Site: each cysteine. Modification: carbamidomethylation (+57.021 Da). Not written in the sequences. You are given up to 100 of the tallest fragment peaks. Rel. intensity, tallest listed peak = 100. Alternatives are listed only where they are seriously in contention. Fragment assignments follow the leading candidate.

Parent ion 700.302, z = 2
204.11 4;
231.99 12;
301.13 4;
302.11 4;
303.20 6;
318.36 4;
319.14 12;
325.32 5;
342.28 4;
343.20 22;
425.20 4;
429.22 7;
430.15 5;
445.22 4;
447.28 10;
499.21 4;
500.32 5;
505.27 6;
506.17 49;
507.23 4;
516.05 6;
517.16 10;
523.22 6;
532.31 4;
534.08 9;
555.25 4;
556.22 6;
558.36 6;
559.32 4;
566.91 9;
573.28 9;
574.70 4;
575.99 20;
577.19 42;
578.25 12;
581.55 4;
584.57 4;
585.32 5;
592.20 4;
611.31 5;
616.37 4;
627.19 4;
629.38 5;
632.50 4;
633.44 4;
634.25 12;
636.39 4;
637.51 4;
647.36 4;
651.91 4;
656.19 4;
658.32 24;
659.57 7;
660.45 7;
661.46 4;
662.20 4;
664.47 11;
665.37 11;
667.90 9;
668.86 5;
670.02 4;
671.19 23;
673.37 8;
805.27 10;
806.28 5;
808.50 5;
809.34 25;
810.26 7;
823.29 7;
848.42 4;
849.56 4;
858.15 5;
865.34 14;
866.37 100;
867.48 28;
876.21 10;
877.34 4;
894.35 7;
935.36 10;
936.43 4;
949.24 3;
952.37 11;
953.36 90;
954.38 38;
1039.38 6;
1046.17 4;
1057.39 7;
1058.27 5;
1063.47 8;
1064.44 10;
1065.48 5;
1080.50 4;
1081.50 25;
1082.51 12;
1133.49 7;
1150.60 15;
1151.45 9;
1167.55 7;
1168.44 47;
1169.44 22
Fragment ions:
  343.20 y3
  506.17 y4
  577.19 y5
  809.34 y7
  866.37 y8
  953.36 y9
  1081.50 y10
  1168.44 y11
  231.99 b2
  319.14 b3
  534.08 b5
  823.29 b8
  894.35 b9
  1057.39 b10
  848.42 y8-H2O
  935.36 y9-H2O
  1063.47 y10-H2O
  1064.44 y10-NH3
  301.13 b3-H2O
  516.05 b5-H2O
  517.16 b5-NH3
  805.27 b8-H2O
  876.21 b9-H2O
  1039.38 b10-H2O
  204.11 a2
  507.23 y4 iso1
  578.25 y5 iso1
  810.26 y7 iso1
  867.48 y8 iso1
  954.38 y9 iso1
  1058.27 b10 iso1
  1065.48 y10-NH3 iso1
  1082.51 y10 iso1
  1169.44 y11 iso1
Potential peptides:
1) CASQSGMTAYGTR[Label:13C(6)15N(4)], confident
Modifications: a heavy SILAC label on R13
Formula: C48[13C]6H88N14[15N]4O21S2
Theoretical neutral mass: 1398.5896 Da
Cleavages seen: 8 of 12
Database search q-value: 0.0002
From protein: Calponin-2 (CNN2, Q99439)
Residues: 175-187
Species: Homo sapiens
Measured neutral mass: 1398.589 Da
Stretches of unproven order: C1-A2, M7-T8, G11-R13

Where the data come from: Sample: Homo sapiens. Experimental condition: strain: RPE-1; material: cell lysate; extract: GFP nanotrap immunoprecipitation; silac channels: GFP (light), GFP-SNX3 (medium), GFP-SNX12 (heavy). Cleaved with trypsin. Acquired on LTQ Orbitrap Velos with CID. Fragment m/z values are accurate only to about 0.5.